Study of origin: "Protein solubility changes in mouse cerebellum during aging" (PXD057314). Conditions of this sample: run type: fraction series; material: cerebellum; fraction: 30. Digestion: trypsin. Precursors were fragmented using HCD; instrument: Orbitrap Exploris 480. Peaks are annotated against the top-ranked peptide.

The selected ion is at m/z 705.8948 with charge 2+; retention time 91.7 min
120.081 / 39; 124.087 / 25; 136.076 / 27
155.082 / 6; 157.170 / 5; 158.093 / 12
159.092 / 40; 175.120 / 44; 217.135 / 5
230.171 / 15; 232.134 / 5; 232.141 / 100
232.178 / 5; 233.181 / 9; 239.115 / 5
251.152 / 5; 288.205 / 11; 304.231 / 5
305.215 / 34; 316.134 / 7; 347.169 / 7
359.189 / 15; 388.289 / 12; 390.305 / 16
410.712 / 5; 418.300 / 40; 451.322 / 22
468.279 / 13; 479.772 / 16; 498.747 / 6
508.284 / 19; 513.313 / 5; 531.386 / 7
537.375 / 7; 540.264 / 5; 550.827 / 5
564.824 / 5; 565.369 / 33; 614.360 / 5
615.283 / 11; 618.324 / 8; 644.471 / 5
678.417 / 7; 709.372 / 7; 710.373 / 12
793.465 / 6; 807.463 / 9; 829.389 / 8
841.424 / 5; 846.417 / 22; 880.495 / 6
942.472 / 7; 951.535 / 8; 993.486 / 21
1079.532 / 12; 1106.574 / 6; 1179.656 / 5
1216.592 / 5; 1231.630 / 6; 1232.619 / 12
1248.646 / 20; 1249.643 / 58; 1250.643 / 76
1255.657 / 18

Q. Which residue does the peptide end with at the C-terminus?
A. Residue: arginine (R).

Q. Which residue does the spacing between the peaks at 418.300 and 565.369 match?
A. The separation is 147.069, consistent with phenylalanine (F) at residue mass 147.068.

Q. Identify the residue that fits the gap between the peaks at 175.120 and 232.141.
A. Between the peaks lies a gap of 57.021, matching glycine (G), for which the residue mass is 57.021.

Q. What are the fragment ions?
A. 175.120 y1; 232.141 y2; 347.169 y3; 618.324 y6; 846.417 y8; 993.486 y9; 418.300 b1; 565.369 b2; 793.465 b4; 880.495 b5; 951.535 b6; 1179.656 b8; 158.093 y1-NH3; 829.389 y8-NH3; 390.305 a1; 537.375 a2; 316.134 internal PMS; 615.283 internal PMSALD; 120.081 Imm-F; 305.215 whole tag

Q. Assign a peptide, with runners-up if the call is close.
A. (tmtpro)-LFPMSALDGR
Est. probability: 0.99

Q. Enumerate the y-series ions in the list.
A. y1, y2, y3, y6, y8 and y9.

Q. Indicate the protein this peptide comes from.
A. Serine/threonine-protein kinase MRCK alpha (Cdc42bpa, Q3UU96), residues 1279 to 1288.

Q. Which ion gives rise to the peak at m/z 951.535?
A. m/z 951.535: b6, the first 6 residues (LFPMSA), charge 1+.

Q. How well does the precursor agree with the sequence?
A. Using the theoretical m/z of 705.8904, one obtains an error of +6.3 ppm.